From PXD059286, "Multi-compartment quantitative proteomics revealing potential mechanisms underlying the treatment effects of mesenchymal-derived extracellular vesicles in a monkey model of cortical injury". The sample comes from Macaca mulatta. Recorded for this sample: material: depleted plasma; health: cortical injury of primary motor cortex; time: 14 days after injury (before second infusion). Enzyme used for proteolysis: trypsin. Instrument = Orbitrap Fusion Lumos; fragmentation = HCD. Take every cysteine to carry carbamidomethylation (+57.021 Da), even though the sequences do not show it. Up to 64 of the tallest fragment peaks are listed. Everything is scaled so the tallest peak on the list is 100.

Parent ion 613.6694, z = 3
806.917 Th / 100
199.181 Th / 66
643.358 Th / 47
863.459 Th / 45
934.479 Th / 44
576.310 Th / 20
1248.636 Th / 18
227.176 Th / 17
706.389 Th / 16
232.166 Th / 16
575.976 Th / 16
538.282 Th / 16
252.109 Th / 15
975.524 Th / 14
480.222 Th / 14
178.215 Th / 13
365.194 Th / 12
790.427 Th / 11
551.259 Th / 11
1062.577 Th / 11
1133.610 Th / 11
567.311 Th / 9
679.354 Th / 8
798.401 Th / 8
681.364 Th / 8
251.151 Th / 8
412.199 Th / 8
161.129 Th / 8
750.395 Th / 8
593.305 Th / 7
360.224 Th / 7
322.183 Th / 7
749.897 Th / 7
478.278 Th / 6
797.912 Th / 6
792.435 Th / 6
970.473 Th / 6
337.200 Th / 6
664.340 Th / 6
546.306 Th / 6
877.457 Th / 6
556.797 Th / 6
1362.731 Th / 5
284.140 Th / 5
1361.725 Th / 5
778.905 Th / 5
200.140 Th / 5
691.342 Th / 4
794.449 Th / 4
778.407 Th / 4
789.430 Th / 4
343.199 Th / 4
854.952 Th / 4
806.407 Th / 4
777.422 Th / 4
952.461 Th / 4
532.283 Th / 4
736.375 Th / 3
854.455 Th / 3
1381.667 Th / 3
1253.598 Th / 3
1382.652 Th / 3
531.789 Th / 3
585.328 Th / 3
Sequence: not identified